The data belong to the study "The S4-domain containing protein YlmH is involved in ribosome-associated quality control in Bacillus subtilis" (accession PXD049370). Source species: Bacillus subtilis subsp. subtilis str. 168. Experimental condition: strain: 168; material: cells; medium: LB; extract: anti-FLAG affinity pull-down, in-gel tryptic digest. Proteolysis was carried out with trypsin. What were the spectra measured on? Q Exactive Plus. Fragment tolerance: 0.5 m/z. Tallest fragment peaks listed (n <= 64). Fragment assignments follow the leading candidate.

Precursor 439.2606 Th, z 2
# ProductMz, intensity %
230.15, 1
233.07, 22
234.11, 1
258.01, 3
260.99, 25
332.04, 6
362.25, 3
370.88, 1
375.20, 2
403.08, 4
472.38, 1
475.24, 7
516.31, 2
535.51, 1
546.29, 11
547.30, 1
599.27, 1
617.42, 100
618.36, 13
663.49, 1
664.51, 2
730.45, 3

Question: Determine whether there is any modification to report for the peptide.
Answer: Negative.

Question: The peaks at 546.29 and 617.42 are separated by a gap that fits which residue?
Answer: That is a gap of 71.13, so it matches alanine (A) (residue mass 71.04).

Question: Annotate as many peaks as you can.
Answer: y3 +NTK at 362.25, y4 +L at 475.24, y5 +A at 546.29, y6 +A at 617.42, y7 +L at 730.45, b2 +FL at 260.99, b3 +A at 332.04, b4 +A at 403.08, b5 +L at 516.31, a2 at 233.07, y5 isotope at 547.30, y6 isotope at 618.36

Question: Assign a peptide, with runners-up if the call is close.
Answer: FLAALNTK
Confidence in the match: 99%

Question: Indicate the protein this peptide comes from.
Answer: Probable anti-sigma-M factor YhdL (yhdL, O07581), residues 270 to 277.